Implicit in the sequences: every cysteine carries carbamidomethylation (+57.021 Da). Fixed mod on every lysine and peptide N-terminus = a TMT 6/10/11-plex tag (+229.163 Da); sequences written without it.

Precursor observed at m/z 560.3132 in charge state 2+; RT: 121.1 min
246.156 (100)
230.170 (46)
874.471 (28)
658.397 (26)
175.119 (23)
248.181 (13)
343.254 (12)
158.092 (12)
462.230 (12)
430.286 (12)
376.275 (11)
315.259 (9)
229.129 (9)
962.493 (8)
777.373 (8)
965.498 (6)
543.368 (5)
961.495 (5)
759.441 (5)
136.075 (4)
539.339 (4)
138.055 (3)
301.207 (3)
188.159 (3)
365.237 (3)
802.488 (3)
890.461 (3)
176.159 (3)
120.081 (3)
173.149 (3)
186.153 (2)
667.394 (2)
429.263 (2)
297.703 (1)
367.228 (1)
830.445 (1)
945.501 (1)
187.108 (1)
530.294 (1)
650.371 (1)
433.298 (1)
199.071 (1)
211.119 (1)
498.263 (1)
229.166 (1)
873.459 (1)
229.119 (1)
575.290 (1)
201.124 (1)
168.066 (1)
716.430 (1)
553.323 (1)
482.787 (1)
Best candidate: LSLDTDAR, probability 99%
Modifications: only the fixed ones
Chemical formula: C44[13C]4H83N12[15N]O17
Calculated monoisotopic mass: 1118.6134 Da
Error: -1.4 ppm
Matched intensity: 75%
Protein: SAFB-like transcription modulator (SLTM, Q9NWH9)
Location: 747-754
Peaks accounted for:
175.119  y1
246.156  y2
462.230  y4
777.373  y7
343.254  b1
430.286  b2
543.368  b3
658.397  b4
759.441  b5
874.471  b6
945.501  b7
158.092  y1-NH3
229.129  y2-NH3
315.259  a1
201.124  int(SL)
229.119  int(LD)
230.170  intact tag

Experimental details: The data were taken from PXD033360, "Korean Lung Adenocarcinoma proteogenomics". Organism of origin: Homo sapiens. The sample: material: lung tissue; clinical group: never-smoker lung adenocarcinoma without EGFR or ALK alteration; extract: tryptic peptides, high-pH reversed-phase fraction, global proteome; fraction: 15. Digested with trypsin. Note that the data were acquired on Q Exactive with HCD fragmentation.